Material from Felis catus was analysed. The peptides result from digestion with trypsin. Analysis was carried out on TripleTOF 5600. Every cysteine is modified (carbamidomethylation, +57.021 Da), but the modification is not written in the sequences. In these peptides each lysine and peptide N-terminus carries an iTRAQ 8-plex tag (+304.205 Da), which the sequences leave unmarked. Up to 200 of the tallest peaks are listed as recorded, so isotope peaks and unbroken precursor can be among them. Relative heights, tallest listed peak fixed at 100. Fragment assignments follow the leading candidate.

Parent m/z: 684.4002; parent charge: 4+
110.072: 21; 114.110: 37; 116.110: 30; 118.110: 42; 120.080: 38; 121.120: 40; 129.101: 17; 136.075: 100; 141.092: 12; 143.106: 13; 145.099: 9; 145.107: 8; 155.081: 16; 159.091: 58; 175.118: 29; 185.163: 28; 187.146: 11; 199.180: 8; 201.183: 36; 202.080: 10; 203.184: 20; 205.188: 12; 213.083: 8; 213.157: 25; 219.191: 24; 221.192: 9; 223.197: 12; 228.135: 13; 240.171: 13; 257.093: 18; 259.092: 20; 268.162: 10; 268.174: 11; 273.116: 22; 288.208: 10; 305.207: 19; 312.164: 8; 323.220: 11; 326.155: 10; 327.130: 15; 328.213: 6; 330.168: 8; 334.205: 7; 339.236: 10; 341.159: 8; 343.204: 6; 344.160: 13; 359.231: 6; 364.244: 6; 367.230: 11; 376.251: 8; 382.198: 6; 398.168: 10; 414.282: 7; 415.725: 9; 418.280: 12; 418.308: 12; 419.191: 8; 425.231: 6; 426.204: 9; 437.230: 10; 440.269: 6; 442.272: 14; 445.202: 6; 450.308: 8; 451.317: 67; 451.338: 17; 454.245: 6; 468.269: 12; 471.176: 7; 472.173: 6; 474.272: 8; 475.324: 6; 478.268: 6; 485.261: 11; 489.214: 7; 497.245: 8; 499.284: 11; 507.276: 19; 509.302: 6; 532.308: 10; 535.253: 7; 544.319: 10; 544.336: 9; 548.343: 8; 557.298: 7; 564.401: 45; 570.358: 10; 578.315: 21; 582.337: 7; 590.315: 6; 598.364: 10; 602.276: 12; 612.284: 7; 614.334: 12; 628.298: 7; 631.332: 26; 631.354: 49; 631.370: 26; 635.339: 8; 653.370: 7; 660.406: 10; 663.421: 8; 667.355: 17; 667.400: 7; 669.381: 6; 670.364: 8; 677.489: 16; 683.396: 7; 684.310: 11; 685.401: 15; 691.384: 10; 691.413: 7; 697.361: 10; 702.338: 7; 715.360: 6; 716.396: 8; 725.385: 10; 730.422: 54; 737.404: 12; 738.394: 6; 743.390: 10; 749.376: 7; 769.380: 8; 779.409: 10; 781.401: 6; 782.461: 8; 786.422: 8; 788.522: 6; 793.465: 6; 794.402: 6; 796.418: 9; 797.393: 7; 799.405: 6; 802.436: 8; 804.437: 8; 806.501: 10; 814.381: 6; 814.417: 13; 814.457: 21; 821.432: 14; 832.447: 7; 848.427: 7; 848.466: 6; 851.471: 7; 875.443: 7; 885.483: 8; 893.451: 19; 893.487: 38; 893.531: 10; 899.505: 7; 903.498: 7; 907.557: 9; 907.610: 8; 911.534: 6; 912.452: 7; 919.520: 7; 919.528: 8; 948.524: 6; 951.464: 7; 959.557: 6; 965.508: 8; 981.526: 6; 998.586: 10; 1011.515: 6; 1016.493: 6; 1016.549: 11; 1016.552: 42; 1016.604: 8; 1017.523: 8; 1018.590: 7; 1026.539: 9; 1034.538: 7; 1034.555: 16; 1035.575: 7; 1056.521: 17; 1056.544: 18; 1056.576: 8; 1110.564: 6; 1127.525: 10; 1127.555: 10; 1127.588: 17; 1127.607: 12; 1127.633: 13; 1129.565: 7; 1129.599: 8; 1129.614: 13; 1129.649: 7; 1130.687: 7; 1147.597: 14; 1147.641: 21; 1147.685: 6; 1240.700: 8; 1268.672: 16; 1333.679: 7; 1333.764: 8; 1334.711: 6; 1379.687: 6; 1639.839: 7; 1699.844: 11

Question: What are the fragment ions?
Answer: Imm-Y 136.08; y1 451.32; Imm-W 159.09; y2 564.40; reporter ion 118.11; reporter ion 121.12; reporter ion 114.11; reporter ion 116.11; Imm-H 110.07; b8 1147.64; b9++ 667.36; b7 1034.56; y3 677.49; b1 442.27; b8-H2O 1129.61; b2 499.28; b7-H2O 1016.55; b3 598.36; a3 570.36; b5-H2O++ 415.73; int. WPG 341.16; b6++ 474.27; y15-H2O++ 1016.60; a1 414.28; y6-NH3 1018.59; b4++ 343.20; int. LWPG 454.25; y4-H2O 788.52; b5 848.47

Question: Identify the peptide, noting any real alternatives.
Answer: {"HGVSYVSLWPGLVQTELLK": "99%"}